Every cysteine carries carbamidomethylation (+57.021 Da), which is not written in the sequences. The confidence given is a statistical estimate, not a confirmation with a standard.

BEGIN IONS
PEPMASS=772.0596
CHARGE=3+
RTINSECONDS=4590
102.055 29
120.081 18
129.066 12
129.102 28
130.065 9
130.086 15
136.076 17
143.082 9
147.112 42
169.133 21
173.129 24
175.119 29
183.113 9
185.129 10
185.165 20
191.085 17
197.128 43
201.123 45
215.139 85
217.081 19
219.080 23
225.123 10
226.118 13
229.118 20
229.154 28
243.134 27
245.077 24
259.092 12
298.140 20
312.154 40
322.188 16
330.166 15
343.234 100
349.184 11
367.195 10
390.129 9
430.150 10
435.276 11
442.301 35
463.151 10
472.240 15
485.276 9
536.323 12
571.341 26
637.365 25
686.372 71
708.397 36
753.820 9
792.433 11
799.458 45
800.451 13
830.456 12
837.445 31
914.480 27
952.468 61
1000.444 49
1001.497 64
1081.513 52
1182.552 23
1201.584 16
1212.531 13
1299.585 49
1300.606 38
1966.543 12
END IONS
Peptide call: DKLDGNELDLSLSDLN[+0.9840]EVPVK (confidence 99%)
Calculated monoisotopic mass: 2313.1588 Da | Explained intensity: 37% | Backbone bonds with an ion: 10 of 20 | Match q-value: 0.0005 | Source protein: Leucine-rich repeat-containing protein 59 (LRRC59, Q96AG4) | Observed mass: 2313.157 Da
Peak assignments: 343.234 -> y3; 686.372 -> y6; 1001.497 -> y9; 1000.444 -> b9; 799.458 -> y7; 147.112 -> y1; 442.301 -> y4; 102.055 -> Imm-E; 129.102 -> y1-H2O; 229.154 -> y2-NH3; 914.480 -> y8; 571.341 -> y5; 1182.552 -> b11-H2O; 472.240 -> b4; 130.086 -> y1-NH3; 226.118 -> b2-H2O

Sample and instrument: Sample from Homo sapiens. Conditions of this sample: strain: VCaP; material: prostate cancer cell line. Protein digestion was performed with trypsin. The fragmentation method was HCD, and the measurements were made on Q Exactive Plus.